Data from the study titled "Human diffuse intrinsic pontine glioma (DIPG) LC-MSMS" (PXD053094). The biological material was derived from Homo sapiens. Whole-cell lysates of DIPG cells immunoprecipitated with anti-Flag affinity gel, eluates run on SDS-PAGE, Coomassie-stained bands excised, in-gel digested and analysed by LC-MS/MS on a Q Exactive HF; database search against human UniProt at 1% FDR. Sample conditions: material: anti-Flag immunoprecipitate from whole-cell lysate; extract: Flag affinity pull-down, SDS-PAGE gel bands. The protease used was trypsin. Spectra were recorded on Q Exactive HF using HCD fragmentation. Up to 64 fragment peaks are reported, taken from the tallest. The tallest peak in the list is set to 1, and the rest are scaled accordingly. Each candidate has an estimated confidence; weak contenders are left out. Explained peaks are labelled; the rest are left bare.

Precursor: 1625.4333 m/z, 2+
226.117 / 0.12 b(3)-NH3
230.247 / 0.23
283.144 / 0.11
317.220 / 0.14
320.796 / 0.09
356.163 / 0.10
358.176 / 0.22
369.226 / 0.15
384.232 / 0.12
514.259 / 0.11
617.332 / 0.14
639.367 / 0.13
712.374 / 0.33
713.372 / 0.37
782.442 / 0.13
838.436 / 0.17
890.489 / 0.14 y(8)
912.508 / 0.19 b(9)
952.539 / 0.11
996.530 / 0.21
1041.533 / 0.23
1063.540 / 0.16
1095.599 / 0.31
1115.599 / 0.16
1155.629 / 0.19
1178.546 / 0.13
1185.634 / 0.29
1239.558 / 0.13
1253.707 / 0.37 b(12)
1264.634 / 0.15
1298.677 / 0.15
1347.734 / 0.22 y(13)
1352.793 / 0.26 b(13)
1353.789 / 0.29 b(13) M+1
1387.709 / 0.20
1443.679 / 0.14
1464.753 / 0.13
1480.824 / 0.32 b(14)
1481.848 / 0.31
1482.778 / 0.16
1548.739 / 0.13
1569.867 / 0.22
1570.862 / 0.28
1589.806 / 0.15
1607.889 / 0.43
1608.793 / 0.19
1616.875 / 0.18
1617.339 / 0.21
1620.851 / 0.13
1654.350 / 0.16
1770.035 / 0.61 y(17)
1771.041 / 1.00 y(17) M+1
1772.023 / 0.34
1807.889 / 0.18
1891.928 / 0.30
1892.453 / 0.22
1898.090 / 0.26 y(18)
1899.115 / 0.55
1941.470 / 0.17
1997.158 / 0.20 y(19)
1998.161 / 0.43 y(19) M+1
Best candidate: KGGISNILEELVVQPLLVSVSALTLATETVR - 0.60
Measured neutral mass: 3248.852 Da